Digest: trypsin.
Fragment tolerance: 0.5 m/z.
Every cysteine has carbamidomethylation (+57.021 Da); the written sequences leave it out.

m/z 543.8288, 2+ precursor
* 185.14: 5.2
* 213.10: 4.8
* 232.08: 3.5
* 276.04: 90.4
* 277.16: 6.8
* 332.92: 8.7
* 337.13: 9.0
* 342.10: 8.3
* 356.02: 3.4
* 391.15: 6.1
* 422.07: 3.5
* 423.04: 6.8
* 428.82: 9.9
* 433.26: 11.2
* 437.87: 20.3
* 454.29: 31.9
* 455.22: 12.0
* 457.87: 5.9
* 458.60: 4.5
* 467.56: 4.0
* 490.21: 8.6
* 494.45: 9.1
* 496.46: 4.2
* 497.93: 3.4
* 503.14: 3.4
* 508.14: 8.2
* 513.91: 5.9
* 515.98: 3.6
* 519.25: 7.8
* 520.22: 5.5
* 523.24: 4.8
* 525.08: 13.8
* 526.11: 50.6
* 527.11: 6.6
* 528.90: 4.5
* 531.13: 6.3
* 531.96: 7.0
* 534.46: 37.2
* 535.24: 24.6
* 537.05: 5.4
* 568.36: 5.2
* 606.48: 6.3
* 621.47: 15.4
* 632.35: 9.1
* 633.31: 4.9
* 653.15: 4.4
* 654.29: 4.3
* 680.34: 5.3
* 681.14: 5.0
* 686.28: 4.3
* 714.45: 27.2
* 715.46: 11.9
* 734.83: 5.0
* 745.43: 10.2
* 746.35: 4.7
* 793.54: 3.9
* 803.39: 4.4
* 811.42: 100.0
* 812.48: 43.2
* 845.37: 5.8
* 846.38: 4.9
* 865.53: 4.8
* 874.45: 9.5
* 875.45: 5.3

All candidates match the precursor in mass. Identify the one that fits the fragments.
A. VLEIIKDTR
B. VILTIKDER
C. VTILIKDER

A fits best. Ion types: b and y; matched: 13 for A, 4 for B and 1 for C.

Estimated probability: 99%
Peaks accounted for: 811.42 b7, 276.04 y2, 812.48 b7 isotope, 534.46 prec-H2O++, 437.87 y7++, 745.43 y6, 428.82 y7-H2O++, 874.45 y7, 632.35 y5, 494.45 y8++, 342.10 b3, 519.25 y4, 391.15 y3, 875.45 y7 isotope, 568.36 b5, 185.14 a2, 633.31 y5 isotope, 213.10 b2, 746.35 y6 isotope